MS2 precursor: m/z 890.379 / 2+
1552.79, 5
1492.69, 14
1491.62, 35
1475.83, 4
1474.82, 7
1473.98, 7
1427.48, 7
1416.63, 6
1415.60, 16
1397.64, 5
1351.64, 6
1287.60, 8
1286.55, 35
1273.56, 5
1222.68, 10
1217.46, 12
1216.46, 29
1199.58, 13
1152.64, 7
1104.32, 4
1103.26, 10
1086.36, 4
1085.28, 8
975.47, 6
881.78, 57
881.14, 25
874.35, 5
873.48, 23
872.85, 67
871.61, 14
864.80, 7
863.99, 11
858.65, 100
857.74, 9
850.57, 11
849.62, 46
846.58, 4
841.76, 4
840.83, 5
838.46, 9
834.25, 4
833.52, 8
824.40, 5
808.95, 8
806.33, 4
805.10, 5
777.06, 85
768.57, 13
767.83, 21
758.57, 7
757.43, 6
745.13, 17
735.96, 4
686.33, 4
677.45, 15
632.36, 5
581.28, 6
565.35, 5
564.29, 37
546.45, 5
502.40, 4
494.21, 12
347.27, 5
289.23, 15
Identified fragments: 289.23 = y2 +NR, 564.29 = y4 +GW(diox), 677.45 = y5 +I, 1199.58 = y9, 1286.55 = y10 +S, 1415.60 = y11 +E, 1552.79 = y12 +H, 777.06 = y12^2, 833.52 = y13^2 +I, 494.21 = b4, 581.28 = b5 +S, 975.47 = b8 +C(cam)M(ox)S, 1216.46 = b10 +QI, 1273.56 = b11 +G, 1491.62 = b12 +W(diox), 1397.64 = y11-18, 767.83 = y12-18^2, 824.40 = y13-18^2, 347.27 = b3-18, 881.78 = parent-18^2, 565.35 = y4 M+1, 1217.46 = b10 M+1, 1287.60 = y10 M+1, 1416.63 = y11 M+1, 1492.69 = b12 M+1
Peptide candidates:
* NIHESC(cam)M(ox)SQIGW(diox)NR: 0.90
Molecular formula: C71H110N24O26S2; Intensity explained: 48%; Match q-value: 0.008; From protein: Glucose-6-phosphate 1-dehydrogenase (G6PD, P11413); Location: 153-166; Taxon: Homo sapiens; Precursor neutral mass: 1778.743 Da; Stretches of unproven order: C6-S8, N13-R14

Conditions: Material from Homo sapiens was analysed. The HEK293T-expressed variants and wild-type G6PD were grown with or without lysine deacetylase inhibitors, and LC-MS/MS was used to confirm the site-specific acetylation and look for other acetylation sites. Sample conditions: strain: HEK293T; material: Flag-immunopurified G6PD from cells; genotype: G6PD site-specific acetyl-lysine K89; extract: in-gel trypsin digest of G6PD band. Protease: trypsin. The instrument was LTQ Orbitrap, and the fragmentation method was CID. Fragment tolerance: 0.5 m/z.